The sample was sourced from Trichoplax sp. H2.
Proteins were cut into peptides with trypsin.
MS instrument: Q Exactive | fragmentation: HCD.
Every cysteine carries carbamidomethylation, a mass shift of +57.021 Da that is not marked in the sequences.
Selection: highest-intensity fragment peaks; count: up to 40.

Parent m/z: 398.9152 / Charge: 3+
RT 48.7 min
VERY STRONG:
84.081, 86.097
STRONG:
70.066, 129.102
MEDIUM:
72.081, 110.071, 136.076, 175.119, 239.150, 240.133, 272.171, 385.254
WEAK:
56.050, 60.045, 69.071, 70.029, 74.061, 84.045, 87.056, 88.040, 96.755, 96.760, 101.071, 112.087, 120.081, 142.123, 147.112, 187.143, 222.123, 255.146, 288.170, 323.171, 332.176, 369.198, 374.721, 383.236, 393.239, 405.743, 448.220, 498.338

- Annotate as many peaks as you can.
  y1 +R (175.119); y2 +P (272.171); y4 +IL (498.338); b3 +KQK (385.254); b7++ (405.743); y2-NH3 (255.146); b2-H2O (239.150); b2-NH3 (240.133); prec-NH3+++ (393.239); imm P (70.066); imm T (74.061); imm Q-NH3 (84.045); imm K-NH3 (84.081); imm L/I (86.097); imm N (87.056); imm Q (101.071); imm R-NH3 (112.087)

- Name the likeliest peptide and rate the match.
  KQKPTNILPR
Estimated probability: 99%
Other candidates: n/a

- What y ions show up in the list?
  y1, y2 and y4.

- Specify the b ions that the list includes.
  b3 and b7.

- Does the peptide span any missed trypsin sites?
  Yes: after K1 (1 in all).